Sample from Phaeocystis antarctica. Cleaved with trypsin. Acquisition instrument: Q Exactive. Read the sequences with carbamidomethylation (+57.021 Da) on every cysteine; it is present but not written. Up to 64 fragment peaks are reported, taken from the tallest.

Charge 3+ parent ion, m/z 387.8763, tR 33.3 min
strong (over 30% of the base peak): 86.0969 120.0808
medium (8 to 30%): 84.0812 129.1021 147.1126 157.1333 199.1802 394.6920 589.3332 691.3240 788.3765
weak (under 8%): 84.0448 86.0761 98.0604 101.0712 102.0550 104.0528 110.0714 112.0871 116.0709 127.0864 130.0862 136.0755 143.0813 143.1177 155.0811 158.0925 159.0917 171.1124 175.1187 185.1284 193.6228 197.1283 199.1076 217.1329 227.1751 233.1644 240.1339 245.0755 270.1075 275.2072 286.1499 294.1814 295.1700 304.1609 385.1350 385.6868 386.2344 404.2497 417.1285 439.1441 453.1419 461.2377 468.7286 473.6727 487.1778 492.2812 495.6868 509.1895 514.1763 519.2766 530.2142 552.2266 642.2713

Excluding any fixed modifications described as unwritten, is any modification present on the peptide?
Nope.

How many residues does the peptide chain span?
The peptide is 10 residues long.

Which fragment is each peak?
{"147.11": "y1 +K", "275.21": "y2 +K", "404.25": "y3 +E", "519.28": "y4 +D", "691.32": "y6 +GD", "788.38": "y7 +P", "394.69": "y7(2+)", "227.18": "b2 +II", "129.10": "y1-H2O", "130.09": "y1-NH3", "193.62": "y3-H2O(2+)", "385.69": "y7-H2O(2+)", "199.18": "a2", "127.09": "internal-PG-CO", "155.08": "internal-PG", "245.08": "internal-DE", "270.11": "internal-PGD", "385.14": "internal-PGDD", "514.18": "internal-PGDDE", "642.27": "internal-PGDDEK", "84.04": "immonium E-H2O", "84.08": "immonium K-NH3", "86.10": "immonium L/I", "102.06": "immonium E", "120.08": "immonium F"}

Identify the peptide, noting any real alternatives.
  IIFPGDDEKK (confidence 99%)